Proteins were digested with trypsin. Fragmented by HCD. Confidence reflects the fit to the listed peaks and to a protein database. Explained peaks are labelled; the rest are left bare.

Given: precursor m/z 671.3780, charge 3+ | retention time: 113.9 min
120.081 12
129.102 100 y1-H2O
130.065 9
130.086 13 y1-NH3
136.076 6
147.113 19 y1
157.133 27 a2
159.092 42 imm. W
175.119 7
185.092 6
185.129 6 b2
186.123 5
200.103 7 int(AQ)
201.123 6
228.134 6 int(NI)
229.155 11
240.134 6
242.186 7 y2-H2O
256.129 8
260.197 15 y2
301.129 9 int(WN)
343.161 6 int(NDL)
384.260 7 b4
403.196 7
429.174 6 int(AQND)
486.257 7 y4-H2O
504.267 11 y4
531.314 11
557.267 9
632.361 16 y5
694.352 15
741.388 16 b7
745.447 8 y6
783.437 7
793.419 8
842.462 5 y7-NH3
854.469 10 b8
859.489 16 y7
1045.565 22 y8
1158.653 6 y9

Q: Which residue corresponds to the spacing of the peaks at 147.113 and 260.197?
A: The gap amounts to 113.084; the matching residue is leucine or isoleucine (L/I) at residue mass 113.084.

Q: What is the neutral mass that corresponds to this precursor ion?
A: In daltons, 2011.112, from (m/z − 1.00728) × 3.

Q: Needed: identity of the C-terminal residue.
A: K = lysine.

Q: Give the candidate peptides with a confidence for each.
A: ALKAQNDLIWNIKDELK
Chance of being right: 99%
Could also be: none in contention

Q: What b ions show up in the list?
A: b2, b4, b7 and b8.

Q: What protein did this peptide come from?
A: Poly [ADP-ribose] polymerase 1 (PARP1, P09874), residues 237 to 253.

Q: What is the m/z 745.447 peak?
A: Ion: y6. m/z: 745.447. Corresponds to the last 6 residues (IKDELK), charge 1+.

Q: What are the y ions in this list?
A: y1, y2, y4, y5, y6, y7, y8 and y9.